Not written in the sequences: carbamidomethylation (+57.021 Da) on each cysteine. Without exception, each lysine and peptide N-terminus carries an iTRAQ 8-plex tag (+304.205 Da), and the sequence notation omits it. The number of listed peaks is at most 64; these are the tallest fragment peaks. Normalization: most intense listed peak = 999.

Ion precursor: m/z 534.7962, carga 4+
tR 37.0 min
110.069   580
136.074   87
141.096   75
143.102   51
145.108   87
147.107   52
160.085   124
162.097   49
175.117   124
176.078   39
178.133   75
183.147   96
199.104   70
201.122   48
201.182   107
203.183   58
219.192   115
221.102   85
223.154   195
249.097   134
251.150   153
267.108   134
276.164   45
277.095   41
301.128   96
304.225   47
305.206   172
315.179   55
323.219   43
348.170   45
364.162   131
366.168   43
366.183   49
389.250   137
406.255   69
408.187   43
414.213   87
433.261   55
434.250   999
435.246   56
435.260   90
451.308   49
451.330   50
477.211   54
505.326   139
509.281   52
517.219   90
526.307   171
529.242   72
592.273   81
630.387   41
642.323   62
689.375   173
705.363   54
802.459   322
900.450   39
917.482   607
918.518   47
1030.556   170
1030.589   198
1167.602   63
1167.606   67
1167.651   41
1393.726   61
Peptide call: EVPIPEHIDIYHLTR
Estimated probability: 99%
Also possible: none close
Modified residues: only the fixed ones
Monoisotopic mass: 2135.1682 Da
Bonds covered: 12 of 14
From protein: ATP-binding cassette sub-family F member 2 (Abcf2, Q99LE6)
Protein positions: 140-154
Organism: Mus musculus
Peak assignments:
m/z 110.069: Imm-H
m/z 136.074: Imm-Y
m/z 175.117: y1
m/z 223.154: internal HI-CO
m/z 249.097: internal EH-H2O
m/z 251.150: internal HI
m/z 267.108: internal EH
m/z 276.164: y2
m/z 301.128: internal YH
m/z 364.162: internal PEH
m/z 389.250: y3
m/z 406.255: a1
m/z 414.213: internal IYH
m/z 434.250: b1
m/z 505.326: a2
m/z 509.281: y4-NH3
m/z 526.307: y4
m/z 529.242: internal DIYH
m/z 592.273: internal PEHID
m/z 630.387: b3
m/z 689.375: y5
m/z 802.459: y6
m/z 900.450: y7-NH3
m/z 917.482: y7
m/z 1030.556: y8
m/z 1167.606: y9
m/z 1393.726: y11

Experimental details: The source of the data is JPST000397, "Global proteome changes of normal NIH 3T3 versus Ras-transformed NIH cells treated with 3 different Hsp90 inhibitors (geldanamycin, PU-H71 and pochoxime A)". Origin (species): Mus musculus. Sample details: material: cultured fibroblast cells; time: 24 h treatment; medium: DMEM with 10% fetal bovine serum; mixed in run: normal NIH-3T3 and Ras-transformed NIH-3T3 cells treated with vehicle (DMSO), geldanamycin, PU-H71 or pochoxime A. The digesting enzyme was trypsin. Analysis was carried out on TripleTOF 5600.